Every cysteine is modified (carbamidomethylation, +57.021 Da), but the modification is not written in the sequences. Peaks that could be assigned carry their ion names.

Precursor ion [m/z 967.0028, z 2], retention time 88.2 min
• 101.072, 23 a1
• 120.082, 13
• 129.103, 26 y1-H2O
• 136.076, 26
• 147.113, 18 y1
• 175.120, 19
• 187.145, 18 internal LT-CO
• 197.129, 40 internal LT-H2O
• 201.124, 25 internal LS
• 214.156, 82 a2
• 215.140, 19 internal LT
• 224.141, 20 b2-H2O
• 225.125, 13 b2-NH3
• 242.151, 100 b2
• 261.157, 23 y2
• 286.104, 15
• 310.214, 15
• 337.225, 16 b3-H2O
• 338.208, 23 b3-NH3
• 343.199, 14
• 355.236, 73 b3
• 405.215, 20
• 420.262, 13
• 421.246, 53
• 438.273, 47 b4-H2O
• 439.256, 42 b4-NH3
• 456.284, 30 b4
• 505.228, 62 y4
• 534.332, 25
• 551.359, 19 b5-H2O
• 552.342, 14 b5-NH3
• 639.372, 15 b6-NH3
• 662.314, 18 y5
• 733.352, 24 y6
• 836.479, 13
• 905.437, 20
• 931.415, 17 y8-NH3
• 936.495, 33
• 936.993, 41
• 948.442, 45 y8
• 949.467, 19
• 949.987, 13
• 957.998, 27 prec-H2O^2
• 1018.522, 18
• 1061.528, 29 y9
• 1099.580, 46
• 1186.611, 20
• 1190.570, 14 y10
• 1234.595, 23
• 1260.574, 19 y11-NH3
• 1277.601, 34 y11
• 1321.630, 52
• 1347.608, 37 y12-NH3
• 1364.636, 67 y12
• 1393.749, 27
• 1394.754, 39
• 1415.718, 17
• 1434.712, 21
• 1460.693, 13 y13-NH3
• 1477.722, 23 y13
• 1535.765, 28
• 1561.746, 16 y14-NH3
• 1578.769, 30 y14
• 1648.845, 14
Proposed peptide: QLLTLSSELSQAR[Deamidated]DENK (95%)
Theoretical neutral mass: 1931.9800 Da
Precursor error: +5.7 ppm
Matched intensity: 64%
Backbone bonds with an ion: 13 of 16
Source protein: Ezrin (EZR, P15311)
Position in protein: 530-546
Order not shown by the fragments: Q1-L2, S10-Q11, D14-E15

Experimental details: Sample source (organism): Homo sapiens. The sample: material: saliva; clinical group: healthy. Enzyme used for proteolysis: trypsin. MS/MS fragmentation: HCD.